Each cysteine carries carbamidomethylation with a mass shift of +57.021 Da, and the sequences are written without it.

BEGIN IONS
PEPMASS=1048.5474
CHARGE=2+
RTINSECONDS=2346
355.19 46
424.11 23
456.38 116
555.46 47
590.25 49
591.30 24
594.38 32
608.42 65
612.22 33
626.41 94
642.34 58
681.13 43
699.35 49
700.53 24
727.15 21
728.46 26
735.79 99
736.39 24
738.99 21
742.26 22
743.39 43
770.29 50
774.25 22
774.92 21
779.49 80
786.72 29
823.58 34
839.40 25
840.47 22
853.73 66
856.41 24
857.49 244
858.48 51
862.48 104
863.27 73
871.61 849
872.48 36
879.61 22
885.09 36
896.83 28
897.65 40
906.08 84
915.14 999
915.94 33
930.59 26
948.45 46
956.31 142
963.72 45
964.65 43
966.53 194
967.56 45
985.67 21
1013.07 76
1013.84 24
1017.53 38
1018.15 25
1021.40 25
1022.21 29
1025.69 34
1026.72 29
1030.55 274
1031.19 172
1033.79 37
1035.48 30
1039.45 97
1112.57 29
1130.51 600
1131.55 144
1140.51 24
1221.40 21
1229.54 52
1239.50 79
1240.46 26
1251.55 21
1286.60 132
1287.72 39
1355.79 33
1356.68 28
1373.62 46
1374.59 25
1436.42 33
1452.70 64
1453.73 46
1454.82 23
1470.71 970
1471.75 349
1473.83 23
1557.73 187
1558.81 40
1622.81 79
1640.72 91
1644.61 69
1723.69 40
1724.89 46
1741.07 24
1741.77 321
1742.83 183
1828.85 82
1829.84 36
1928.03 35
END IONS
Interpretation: APVSPSSPSGVSSVNTSVTTTK(+6.02)
Certainty: 0.99
Competing matches: none
Molecular formula: C81[13C]6H148N24O35
Precursor mass error: +3.0 ppm
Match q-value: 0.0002
Protein: Golgin subfamily A member 5 (Golga5, Q9QYE6)
Protein positions: 147-168
Observed mass: 2095.080 Da
Residues the ladder does not order: P5-S6, S17-V18, T19-K22
Marked peaks:
a5+: 424.11
y4+: 456.38
b7+: 626.41
y6+: 642.34
y15++: 735.79
y7+: 743.39
y16++: 779.49
y8+: 857.49
y8+ isotope: 858.48
y18-H2O++: 862.48
y18++: 871.61
y19-H2O++: 906.08
y19++: 915.14
b11-H2O+: 948.45
y9+: 956.31
b11+: 966.53
b11+ isotope: 967.56
y21++: 1013.07
b12-H2O+: 1035.48
parent-H2O++: 1039.45
y11+: 1130.51
y11+ isotope: 1131.55
b13+: 1140.51
y12+: 1229.54
b14+: 1239.50
b14+ isotope: 1240.46
y13+: 1286.60
y13+ isotope: 1287.72
y14+: 1373.62
y14+ isotope: 1374.59
y15-H2O+: 1452.70
y15+: 1470.71
y15+ isotope: 1471.75
y16+: 1557.73
y16+ isotope: 1558.81
b18-H2O+: 1622.81
b18+: 1640.72
y18+: 1741.77
y18+ isotope: 1742.83
y19+: 1828.85
y19+ isotope: 1829.84
y20+: 1928.03

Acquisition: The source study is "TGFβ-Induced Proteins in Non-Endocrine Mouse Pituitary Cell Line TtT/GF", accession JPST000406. Species: Mus musculus. Conditions of this sample: strain: TtT/GF; material: cultured cells; silac mix: vehicle (light) and TGFβ (heavy); fraction: fraction 24. Protein digestion was performed with trypsin. What were the spectra measured on? LTQ Orbitrap. Low-resolution MS/MS; allow 0.5 m/z on fragment masses.